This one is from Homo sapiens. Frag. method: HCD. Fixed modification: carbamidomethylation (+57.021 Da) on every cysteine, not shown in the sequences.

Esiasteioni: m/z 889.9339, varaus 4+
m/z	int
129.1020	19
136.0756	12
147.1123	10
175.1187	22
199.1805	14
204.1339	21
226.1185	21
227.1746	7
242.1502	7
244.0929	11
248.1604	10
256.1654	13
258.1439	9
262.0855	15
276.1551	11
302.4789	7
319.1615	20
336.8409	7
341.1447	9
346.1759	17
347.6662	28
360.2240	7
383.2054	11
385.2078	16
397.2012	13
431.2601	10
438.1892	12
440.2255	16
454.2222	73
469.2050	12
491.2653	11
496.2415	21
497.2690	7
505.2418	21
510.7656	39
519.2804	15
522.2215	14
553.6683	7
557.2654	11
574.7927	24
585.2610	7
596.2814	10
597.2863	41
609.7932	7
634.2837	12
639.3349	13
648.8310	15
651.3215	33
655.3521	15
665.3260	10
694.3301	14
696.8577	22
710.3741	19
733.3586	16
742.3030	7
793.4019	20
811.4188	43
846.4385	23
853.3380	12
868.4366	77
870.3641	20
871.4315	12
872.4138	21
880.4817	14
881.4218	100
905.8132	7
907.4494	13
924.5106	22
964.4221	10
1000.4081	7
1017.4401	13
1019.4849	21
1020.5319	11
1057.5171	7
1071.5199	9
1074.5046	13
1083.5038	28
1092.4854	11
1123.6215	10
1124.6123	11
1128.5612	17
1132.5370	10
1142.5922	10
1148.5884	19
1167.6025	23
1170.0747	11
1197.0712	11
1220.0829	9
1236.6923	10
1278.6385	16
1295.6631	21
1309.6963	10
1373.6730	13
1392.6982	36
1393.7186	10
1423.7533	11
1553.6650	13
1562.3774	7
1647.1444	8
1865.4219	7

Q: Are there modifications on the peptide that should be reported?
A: Yes. The peptide carries the following: carbamylation on the N-terminus.

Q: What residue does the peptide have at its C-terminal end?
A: Lysine (K)

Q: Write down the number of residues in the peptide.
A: It has 30 residues.

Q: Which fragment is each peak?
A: 147.11 is y1 +K, 276.16 is y2 +E, 496.24 is y4 +GY, 597.29 is y5 +T, 710.37 is y6 +I, 811.42 is y7 +T, 924.51 is y8 +I, 1167.60 is y10 +DQ, 694.33 is b5, 347.67 is b5²⁺, 793.40 is b6 +V, 397.20 is b6²⁺, 907.45 is b7 +N, 454.22 is b7²⁺, 1020.53 is b8 +I, 510.77 is b8²⁺, 1148.59 is b9 +Q, 574.79 is b9²⁺, 1295.66 is b10 +F, 1392.70 is b11 +P, 696.86 is b11²⁺, 129.10 is y1-H2O, 258.14 is y2-H2O, 1373.67 is y24-H2O²⁺, 1278.64 is b10-NH3, 639.33 is b10-H2O²⁺, 1074.50 is b18-NH3²⁺, 341.14 is int PQD, 469.21 is int QPQD, 136.08 is imm. Y

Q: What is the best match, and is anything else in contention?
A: (+43.01)-RLEHDVNIQFPDKDDGNQPQDQITITGYEK, probability 90%

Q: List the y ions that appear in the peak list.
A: y1, y2, y4, y5, y6, y7, y8 and y10.

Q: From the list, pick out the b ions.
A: b5, b6, b7, b8, b9, b10 and b11.

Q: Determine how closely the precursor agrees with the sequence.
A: Computed m/z 889.9289, giving +5.6 ppm error.